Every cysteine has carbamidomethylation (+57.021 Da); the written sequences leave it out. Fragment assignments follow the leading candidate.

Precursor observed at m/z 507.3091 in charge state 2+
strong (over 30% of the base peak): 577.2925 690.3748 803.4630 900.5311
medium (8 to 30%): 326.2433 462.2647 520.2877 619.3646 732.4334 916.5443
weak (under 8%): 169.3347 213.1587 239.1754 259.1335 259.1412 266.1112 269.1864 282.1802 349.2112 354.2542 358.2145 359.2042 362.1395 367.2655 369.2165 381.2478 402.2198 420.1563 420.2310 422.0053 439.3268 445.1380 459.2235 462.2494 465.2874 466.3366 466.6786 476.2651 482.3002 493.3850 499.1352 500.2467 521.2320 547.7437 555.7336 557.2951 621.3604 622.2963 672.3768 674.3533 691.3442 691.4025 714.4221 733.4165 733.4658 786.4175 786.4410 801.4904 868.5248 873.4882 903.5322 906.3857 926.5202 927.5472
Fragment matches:
- 520.2877: y4
- 619.3646: y5 +V
- 732.4334: y6 +L
- 803.4630: y7 +A
- 900.5311: y8 +P
- 282.1802: b3 +IPA
- 402.2198: y3-NH3
- 714.4221: y6-H2O
- 358.2145: y6-NH3²⁺
- 786.4410: y7-NH3
- 213.1587: int(LV)
- 381.2478: int(PALV)
- 482.3002: int(PALVT)
What it could be: {"IPALVTPFR": "98%"}
Precursor error: -3.3 ppm
Intensity explained: 49%
Cleavages seen: 5 of 8
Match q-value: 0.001
Protein match: 4-hydroxy-tetrahydrodipicolinate synthase (dapA, Q9A900)
Location: 10-18
Species: Caulobacter vibrioides
Specificity: one end was not made by the enzyme
Stretches of unproven order: T6-R9

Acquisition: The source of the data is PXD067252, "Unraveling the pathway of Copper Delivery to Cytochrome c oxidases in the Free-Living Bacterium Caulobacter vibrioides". The sample comes from Caulobacter vibrioides NA1000. Sample details: strain: NA1000; material: whole cells. The proteins had been digested by trypsin. Which instrument? timsTOF Pro.